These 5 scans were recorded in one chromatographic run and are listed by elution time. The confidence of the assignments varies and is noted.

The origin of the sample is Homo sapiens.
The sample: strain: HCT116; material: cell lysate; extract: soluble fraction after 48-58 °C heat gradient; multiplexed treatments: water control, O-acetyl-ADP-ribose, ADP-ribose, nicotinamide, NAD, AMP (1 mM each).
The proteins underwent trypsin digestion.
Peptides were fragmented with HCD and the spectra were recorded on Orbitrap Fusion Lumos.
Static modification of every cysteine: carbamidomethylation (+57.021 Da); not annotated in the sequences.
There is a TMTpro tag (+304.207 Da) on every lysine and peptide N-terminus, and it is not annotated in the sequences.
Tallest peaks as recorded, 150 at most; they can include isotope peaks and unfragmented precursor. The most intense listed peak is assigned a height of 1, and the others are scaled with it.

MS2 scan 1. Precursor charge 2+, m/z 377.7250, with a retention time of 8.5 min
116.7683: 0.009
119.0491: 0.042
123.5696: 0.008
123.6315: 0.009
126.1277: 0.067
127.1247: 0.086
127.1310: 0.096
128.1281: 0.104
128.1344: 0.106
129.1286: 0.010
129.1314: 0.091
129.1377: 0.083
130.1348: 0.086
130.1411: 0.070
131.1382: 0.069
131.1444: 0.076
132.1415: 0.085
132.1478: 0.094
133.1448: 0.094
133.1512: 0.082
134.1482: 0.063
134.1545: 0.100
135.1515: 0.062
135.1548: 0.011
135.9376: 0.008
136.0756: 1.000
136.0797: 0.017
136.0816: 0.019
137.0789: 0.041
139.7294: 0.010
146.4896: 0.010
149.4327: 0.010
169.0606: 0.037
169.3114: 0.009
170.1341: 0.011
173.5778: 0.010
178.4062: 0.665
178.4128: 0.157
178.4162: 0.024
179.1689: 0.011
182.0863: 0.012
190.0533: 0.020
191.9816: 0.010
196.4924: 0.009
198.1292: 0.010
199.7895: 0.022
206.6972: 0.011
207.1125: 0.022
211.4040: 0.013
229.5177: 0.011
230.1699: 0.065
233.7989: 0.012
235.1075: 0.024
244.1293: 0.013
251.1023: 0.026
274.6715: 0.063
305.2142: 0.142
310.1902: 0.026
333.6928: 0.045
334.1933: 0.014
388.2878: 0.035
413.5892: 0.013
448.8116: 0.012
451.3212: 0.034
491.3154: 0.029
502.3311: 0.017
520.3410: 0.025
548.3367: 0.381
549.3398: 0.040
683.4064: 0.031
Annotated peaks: none made
Peptide matches: unknown
Neutral mass: 753.435 Da

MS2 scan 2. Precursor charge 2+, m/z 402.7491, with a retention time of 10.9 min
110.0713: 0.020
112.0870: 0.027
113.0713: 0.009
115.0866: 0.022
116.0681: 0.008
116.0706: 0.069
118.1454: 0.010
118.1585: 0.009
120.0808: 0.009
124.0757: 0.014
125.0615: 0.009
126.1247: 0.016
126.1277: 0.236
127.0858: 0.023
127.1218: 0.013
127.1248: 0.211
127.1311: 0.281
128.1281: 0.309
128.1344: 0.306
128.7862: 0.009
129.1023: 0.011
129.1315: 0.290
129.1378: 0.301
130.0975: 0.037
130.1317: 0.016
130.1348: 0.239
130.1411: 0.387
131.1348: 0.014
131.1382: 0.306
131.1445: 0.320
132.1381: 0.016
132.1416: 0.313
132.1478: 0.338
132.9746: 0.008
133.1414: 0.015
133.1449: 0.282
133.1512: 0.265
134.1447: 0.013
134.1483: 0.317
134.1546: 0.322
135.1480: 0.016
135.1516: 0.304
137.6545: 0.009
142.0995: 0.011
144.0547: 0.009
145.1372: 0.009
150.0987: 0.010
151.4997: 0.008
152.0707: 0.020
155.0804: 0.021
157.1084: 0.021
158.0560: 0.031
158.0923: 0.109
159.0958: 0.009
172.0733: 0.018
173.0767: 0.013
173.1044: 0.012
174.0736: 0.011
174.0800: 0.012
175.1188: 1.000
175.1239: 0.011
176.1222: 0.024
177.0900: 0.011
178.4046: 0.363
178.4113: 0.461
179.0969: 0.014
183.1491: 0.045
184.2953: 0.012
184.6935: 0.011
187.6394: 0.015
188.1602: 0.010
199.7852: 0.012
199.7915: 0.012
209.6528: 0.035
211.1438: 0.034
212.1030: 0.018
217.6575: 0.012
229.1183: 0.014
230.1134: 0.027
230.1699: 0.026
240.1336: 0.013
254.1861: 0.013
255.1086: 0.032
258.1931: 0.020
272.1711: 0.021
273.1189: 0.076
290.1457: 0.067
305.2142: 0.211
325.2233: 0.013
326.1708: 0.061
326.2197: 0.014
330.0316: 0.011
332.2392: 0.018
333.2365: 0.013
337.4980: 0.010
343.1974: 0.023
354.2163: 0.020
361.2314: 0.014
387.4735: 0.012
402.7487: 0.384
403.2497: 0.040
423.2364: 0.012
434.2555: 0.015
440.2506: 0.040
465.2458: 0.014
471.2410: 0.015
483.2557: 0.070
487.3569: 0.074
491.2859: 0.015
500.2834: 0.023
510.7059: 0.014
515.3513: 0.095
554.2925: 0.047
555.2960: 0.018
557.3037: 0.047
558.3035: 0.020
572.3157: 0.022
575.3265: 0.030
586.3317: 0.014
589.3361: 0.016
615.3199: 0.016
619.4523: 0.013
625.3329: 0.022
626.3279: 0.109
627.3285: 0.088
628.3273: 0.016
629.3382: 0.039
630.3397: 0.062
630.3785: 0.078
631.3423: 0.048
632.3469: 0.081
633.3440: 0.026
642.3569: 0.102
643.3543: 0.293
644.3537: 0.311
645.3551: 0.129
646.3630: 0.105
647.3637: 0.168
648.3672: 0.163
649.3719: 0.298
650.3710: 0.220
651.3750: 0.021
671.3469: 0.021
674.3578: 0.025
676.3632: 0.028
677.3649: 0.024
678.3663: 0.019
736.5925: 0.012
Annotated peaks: none made
Peptide matches: not identified
Neutral mass: 803.484 Da

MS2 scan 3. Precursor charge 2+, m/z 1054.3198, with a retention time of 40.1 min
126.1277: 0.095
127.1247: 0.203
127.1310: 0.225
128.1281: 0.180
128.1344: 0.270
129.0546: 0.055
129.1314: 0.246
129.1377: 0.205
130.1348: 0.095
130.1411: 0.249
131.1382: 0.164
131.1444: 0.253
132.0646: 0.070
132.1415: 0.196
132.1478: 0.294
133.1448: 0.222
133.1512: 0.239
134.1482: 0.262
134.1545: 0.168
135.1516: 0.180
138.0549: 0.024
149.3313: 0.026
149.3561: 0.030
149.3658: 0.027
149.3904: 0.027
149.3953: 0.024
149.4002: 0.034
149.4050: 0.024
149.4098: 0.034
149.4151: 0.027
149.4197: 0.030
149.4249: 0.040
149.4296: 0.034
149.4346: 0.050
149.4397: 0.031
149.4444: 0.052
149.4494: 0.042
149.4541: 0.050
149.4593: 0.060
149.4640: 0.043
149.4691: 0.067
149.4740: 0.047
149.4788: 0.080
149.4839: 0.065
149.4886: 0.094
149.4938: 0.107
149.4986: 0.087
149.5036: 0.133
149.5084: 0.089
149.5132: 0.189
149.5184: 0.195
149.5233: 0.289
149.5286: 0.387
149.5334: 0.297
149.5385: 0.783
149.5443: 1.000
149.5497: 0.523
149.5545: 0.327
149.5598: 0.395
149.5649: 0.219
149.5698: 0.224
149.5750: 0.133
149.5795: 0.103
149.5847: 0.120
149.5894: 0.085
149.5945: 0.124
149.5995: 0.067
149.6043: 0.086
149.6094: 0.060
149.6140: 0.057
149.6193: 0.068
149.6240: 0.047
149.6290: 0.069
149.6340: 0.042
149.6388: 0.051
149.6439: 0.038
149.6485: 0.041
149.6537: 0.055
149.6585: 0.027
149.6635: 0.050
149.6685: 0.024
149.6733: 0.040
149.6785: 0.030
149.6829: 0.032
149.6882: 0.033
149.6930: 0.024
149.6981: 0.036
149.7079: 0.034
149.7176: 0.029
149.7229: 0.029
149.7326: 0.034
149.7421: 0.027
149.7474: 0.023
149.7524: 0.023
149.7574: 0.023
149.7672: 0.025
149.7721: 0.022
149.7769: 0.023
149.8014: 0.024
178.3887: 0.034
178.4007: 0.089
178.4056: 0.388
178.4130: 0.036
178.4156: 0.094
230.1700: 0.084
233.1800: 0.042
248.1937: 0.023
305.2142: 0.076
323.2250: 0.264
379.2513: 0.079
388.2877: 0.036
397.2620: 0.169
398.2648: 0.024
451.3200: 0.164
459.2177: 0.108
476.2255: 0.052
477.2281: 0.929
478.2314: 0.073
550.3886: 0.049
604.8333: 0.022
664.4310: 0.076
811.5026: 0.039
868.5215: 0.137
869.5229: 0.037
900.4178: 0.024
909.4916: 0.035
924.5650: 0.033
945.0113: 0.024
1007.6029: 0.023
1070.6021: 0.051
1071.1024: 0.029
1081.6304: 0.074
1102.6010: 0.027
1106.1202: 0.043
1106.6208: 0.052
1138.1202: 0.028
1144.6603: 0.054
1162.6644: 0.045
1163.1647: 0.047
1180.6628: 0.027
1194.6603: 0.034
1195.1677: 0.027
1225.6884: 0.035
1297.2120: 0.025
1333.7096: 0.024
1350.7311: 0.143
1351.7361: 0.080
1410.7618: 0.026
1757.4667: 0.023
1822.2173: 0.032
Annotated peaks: none made
Peptide matches: not identified
Neutral mass: 2106.625 Da

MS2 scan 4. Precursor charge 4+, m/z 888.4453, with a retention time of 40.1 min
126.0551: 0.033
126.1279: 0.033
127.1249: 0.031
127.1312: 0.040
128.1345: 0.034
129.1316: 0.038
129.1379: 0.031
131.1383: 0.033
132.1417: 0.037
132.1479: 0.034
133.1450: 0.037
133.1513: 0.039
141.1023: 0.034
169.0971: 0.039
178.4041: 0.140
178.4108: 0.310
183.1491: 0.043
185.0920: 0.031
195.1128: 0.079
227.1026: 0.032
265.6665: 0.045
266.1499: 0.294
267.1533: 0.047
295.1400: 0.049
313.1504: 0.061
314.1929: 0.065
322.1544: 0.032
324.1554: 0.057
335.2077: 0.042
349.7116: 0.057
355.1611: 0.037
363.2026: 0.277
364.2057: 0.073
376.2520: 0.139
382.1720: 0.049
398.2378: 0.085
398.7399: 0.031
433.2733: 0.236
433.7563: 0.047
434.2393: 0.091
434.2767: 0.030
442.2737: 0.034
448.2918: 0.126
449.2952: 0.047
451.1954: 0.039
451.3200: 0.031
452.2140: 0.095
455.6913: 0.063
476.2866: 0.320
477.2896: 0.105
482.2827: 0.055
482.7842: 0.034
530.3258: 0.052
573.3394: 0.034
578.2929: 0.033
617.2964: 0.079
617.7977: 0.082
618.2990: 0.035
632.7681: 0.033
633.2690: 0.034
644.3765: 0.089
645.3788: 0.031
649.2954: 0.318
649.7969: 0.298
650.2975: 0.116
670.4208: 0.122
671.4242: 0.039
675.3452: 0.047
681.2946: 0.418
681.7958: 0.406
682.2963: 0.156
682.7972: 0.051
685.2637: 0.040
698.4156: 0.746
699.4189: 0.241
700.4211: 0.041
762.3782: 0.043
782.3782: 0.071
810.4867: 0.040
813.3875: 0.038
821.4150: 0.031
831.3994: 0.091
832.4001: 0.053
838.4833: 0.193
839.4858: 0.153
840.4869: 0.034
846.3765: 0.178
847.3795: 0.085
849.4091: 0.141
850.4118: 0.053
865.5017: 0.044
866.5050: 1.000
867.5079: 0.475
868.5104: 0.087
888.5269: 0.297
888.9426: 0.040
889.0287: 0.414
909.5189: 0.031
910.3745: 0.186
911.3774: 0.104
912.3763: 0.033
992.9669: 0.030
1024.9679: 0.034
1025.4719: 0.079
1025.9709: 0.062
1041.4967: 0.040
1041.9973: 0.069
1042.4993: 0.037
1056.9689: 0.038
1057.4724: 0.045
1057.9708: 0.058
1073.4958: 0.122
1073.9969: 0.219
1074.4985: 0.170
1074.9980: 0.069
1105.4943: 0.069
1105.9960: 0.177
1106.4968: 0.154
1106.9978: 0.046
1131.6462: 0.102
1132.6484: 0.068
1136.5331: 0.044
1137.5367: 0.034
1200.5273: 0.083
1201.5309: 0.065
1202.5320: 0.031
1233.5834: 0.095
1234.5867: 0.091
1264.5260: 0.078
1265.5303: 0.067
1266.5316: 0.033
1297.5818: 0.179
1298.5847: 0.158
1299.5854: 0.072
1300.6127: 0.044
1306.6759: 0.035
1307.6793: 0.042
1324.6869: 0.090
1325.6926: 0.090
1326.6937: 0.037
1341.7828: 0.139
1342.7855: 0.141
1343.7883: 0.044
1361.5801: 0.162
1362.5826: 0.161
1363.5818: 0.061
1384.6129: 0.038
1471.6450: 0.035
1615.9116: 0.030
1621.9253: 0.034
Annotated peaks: [(866.51, "b7"), (698.42, "b5"), (867.51, "b7 M+1"), (681.29, "y11^2+"), (681.80, "y11^2+ M+1"), (476.29, "PPAPI internal"), (649.30, "y11-CH4SO^2+"), (649.80, "y11-CH4SO^2+ M+1"), (266.15, "PPA internal"), (363.20, "PPAP internal"), (699.42, "b5 M+1"), (433.27, "b2"), (1074.00, "y20-CH4SO^2+ M+1"), (910.37, "y7"), (1297.58, "y11-CH4SO"), (846.38, "y7-CH4SO"), (1106.00, "y20^2+ M+1"), (1074.50, "y20-CH4SO^2+ M+2"), (1361.58, "y11"), (1362.58, "y11 M+1"), (1298.58, "y11-CH4SO M+1"), (682.30, "y11^2+ M+2"), (1106.50, "y20^2+ M+2"), (1342.79, "b12 M+1"), (1341.78, "b12"), (376.25, "b1"), (1073.50, "y20-CH4SO^2+"), (670.42, "a5"), (650.30, "y11-CH4SO^2+ M+2"), (477.29, "PPAPI internal M+1"), (911.38, "y7 M+1"), (1131.65, "b10"), (452.21, "PPEQ internal"), (434.24, "PPAPA internal"), (868.51, "b7 M+2"), (847.38, "y7-CH4SO M+1"), (1200.53, "y10-CH4SO"), (1025.47, "y19-CH4SO^2+ M+1"), (1264.53, "y10"), (364.21, "PPAP internal M+1"), (1299.59, "y11-CH4SO M+2"), (1075.00, "y20-CH4SO^2+ M+3"), (1105.49, "y20^2+"), (1132.65, "b10 M+1"), (1265.53, "y10 M+1"), (1201.53, "y10-CH4SO M+1"), (455.69, "y7^2+"), (1025.97, "y19-CH4SO^2+ M+2"), (1363.58, "y11 M+2"), (313.15, "PSQ internal"), (1057.97, "y19^2+ M+2"), (324.16, "PPE internal"), (530.33, "b3"), (682.80, "y11^2+ M+3"), (295.14, "PSQ-H2O internal"), (267.15, "PPA internal M+1"), (1107.00, "y20^2+ M+3"), (1057.47, "y19^2+ M+1"), (1343.79, "b12 M+2"), (700.42, "b5 M+2"), (127.13, "reporter ion"), (685.26, "y5"), (671.42, "a5 M+1"), (451.20, "y3"), (133.15, "reporter ion"), (1384.61, "y12-CH4SO"), (1056.97, "y19^2+"), (129.13, "reporter ion"), (133.15, "reporter ion"), (355.16, "PEQ internal"), (132.14, "reporter ion"), (1471.65, "y13-CH4SO"), (573.34, "PPAPIP internal"), (128.13, "reporter ion"), (132.15, "reporter ion"), (633.27, "y10^2+ M+1"), (1024.97, "y19-CH4SO^2+"), (126.13, "reporter ion"), (632.77, "y10^2+"), (1266.53, "y10 M+2"), (578.29, "PPAPSQ internal"), (912.38, "y7 M+2"), (131.14, "reporter ion"), (322.15, "y2"), (129.14, "reporter ion"), (1202.53, "y10-CH4SO M+2"), (127.12, "reporter ion"), (434.28, "b2 M+1")]
Peptide matches:
1. AGPPAPAPPAPIPPPAPSQSSPPEQPQSM[Oxidation]EM[Oxidation]R - 0.90
Intensity explained: 71%
Neutral mass: 3549.752 Da
Residues whose order the peaks leave open: P4-A5, P6-A7, P8-A10, P11-I12, P14-S21, P23-Q25, P26-Q27, S28-M29, M31-R32

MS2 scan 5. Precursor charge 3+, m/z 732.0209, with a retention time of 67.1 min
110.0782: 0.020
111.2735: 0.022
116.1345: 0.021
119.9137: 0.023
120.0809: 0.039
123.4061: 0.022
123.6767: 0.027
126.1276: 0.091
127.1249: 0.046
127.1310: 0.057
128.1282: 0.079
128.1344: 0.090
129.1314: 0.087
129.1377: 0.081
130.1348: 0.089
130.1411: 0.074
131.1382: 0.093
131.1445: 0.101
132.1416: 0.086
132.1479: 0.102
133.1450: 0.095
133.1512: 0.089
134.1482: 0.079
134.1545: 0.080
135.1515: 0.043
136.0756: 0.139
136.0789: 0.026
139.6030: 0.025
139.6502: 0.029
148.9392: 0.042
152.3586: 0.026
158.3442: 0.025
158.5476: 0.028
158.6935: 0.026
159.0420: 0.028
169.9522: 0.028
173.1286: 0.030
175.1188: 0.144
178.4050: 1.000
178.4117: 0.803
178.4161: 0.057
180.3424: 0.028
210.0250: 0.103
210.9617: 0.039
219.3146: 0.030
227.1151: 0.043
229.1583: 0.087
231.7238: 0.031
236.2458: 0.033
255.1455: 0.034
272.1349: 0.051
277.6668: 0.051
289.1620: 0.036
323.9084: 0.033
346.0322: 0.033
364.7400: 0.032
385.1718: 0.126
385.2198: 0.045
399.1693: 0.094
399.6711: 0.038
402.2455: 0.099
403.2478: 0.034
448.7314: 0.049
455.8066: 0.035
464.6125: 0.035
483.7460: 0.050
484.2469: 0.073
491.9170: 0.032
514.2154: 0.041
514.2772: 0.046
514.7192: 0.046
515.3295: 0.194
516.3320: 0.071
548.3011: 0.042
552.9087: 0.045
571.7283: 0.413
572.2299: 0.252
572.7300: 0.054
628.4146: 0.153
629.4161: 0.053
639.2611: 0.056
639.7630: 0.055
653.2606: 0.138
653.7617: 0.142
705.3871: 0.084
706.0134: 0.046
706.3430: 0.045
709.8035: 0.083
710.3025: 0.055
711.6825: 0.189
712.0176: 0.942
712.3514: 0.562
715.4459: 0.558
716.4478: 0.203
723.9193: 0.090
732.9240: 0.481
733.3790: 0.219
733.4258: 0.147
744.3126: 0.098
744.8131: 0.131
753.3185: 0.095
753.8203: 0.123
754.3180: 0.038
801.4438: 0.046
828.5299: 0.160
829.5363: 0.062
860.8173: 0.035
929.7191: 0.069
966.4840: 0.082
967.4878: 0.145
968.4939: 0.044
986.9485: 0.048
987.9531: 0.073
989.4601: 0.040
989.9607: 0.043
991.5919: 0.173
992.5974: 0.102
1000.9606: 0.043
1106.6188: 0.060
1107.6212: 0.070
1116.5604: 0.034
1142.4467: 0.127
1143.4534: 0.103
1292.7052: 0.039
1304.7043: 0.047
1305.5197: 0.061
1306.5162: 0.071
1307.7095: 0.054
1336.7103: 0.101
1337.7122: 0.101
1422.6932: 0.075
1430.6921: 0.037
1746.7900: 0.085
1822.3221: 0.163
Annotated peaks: none made
Peptide matches: not identified
Neutral mass: 2193.041 Da